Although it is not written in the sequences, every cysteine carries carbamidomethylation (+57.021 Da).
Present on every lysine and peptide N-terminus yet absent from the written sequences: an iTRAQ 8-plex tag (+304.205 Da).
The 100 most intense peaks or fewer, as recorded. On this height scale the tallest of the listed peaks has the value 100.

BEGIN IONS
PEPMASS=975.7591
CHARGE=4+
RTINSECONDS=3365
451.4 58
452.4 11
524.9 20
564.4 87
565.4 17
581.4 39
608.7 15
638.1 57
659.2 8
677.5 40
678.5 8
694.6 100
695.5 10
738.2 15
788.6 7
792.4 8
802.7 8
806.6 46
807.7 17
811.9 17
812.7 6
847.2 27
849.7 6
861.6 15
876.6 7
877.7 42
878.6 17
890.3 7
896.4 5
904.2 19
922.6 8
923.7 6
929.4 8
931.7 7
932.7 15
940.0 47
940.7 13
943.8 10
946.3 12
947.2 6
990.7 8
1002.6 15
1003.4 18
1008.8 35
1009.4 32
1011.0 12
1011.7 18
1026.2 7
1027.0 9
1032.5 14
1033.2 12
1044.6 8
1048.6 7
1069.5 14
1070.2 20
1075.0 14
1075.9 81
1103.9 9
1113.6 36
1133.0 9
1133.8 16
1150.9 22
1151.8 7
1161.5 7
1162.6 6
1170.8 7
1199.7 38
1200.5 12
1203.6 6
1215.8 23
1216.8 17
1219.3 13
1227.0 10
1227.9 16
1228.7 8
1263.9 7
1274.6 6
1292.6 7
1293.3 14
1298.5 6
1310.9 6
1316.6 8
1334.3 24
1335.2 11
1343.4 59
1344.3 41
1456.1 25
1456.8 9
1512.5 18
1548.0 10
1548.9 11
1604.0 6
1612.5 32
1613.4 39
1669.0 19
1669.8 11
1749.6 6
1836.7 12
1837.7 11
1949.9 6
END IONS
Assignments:
451.4	y1
564.4	y2
677.5	y3
806.6	y4
877.7	y5
990.7	y6
1215.8	y8
608.7	y8^2+
940.7	y14^2+
792.4	b4
1048.6	b6
524.9	b6^2+
581.4	b7^2+
1274.6	b8
638.1	b8^2+
694.6	b9^2+
738.2	b10^2+
847.2	b12^2+
904.2	b13^2+
1011.0	b15^2+
1075.9	b16^2+
1219.3	b19^2+
1292.6	b20^2+
1343.4	b21^2+
1456.1	b23^2+
1512.5	b24^2+
1548.0	b25^2+
1669.0	b27^2+
788.6	y4-H2O
931.7	y14-H2O^2+
1456.8	b10-H2O
1334.3	b21-H2O^2+
1612.5	y26^2+ or b26^2+
452.4	y1 13C
565.4	y2 13C
678.5	y3 13C
807.7	y4 13C
878.6	y5 13C
1216.8	y8 13C
Likeliest peptide: SREDQQLLLSM(+15.99)ANTLEDGDM(+15.99)TPQLAEIIK
Confidence: very high
Precursor mass error: -1.1 ppm; Bond coverage: 19 of 28; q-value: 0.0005; Observed mass: 3899.007 Da; Order not shown by the fragments: S1-D4, M11-A12, T14-L15, D17-D19, P22-Q23

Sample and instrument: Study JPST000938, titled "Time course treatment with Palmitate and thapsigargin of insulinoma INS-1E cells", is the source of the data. Source species: Rattus rattus. Conditions of this sample: material: INS-1E insulinoma cells; strain: INS-1E. The digestion used trypsin. Spectra were recorded on LTQ Orbitrap Velos using CID fragmentation. The fragment scans are low resolution (about ±0.5 m/z).